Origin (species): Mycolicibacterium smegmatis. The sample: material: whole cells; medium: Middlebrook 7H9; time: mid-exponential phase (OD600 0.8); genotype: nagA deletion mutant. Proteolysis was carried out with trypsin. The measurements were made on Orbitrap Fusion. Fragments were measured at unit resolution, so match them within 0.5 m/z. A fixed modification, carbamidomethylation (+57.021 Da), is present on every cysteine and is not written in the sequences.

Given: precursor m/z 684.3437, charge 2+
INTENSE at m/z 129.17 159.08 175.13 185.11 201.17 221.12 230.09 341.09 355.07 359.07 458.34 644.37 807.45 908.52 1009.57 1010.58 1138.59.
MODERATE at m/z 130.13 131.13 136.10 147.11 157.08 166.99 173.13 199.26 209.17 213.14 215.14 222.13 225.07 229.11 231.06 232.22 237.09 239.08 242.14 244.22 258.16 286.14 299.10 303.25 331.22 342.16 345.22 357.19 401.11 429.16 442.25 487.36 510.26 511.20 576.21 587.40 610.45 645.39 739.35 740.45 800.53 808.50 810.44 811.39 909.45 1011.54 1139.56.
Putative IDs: {"TGAETTYGELIGR": 0.99}
Mods: none | Calculated monoisotopic mass: 1366.6729 Da | Mass error: -0.0 ppm | Matched intensity: 53% | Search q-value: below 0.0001 | From protein: 4-coumarate CoA ligase (MSMEI_2300, I7FB52)
Assignments: 175.13 (y1); 232.22 (y2); 345.22 (y3); 458.34 (y4); 587.40 (y5); 644.37 (y6); 807.45 (y7); 908.52 (y8); 1009.57 (y9); 1138.59 (y10); 159.08 (b2); 230.09 (b3); 359.07 (b4); 157.08 (y1-H2O); 215.14 (y2-NH3); 341.09 (b4-H2O); 442.25 (b5-H2O); 331.22 (a4); 136.10 (imm Y); 645.39 (y6 isotope); 808.50 (y7 isotope); 909.45 (y8 isotope); 1010.58 (y9 isotope); 1139.56 (y10 isotope)